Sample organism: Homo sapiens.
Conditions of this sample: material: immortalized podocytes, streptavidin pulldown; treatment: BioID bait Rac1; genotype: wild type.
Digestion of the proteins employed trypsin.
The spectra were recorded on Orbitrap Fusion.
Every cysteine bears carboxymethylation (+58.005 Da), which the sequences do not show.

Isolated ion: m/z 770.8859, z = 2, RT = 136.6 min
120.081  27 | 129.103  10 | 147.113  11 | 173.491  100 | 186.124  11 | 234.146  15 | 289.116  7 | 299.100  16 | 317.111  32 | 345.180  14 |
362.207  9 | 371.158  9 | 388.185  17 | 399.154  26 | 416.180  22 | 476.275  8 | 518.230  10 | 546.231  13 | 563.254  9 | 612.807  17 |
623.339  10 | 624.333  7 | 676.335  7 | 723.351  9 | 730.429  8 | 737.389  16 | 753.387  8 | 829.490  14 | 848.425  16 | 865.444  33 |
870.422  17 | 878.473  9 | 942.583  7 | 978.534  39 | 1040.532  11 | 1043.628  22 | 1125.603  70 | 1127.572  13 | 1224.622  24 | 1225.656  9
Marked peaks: y1 at 147.113 | y2 at 234.146 | y4 at 476.275 | y5 at 623.339 | y6 at 737.389 | y7 at 865.444 | y8 at 978.534 | y9 at 1125.603 | b3 at 317.111 | b4 at 416.180 | b5 at 563.254 | b6 at 676.335 | y1-H2O at 129.103 | y3-H2O at 345.180 | y7-NH3 at 848.425 | b3-H2O at 299.100 | b4-NH3 at 399.154 | a3 at 289.116 | a4 at 388.185 | F immonium at 120.081
Match: DSNVFIQNFLESK
P(correct): 99%
Mods: none | Monoisotopic mass: 1539.7569 Da | Precursor error: +0.2 ppm | Matched intensity: 56% | Backbone bonds with an ion: 9 of 12 | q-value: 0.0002 | Protein match: SLIT and NTRK-like protein 4 (SLITRK4, Q8IW52) | Species: Homo sapiens | Stretches of unproven order: D1-N3, L10-E11